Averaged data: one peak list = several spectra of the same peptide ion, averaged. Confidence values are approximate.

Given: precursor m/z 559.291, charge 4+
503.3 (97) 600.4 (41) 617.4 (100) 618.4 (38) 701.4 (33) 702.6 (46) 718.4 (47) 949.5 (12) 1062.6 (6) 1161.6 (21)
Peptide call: DHDKPVQEVLIELTNGGVDR [0.90]
Formula: C95H156N28O34 | Monoisotopic mass: 2233.1339 Da | Protein: Alcohol dehydrogenase 2 (ADH2, P04707) | Location: 248-267 | Species: Zea mays | Stretches of unproven order: D1-E8, V9-L10, I11-E12, G16-R20
Labelled peaks:
503.3 (97)[y5] 600.4 (41)[y6-NH3] 617.4 (100)[y6] 618.4 (38)[y6 isotope] 701.4 (33)[y7-NH3 or y19-H2O+++] 702.6 (46)[b12++] 718.4 (47)[y7] 949.5 (12)[b8] 1062.6 (6)[?] 1161.6 (21)[b10]

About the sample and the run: Species: Zea mays. Fragmentation type: HCD. The fragment scans are low resolution (about ±0.5 m/z).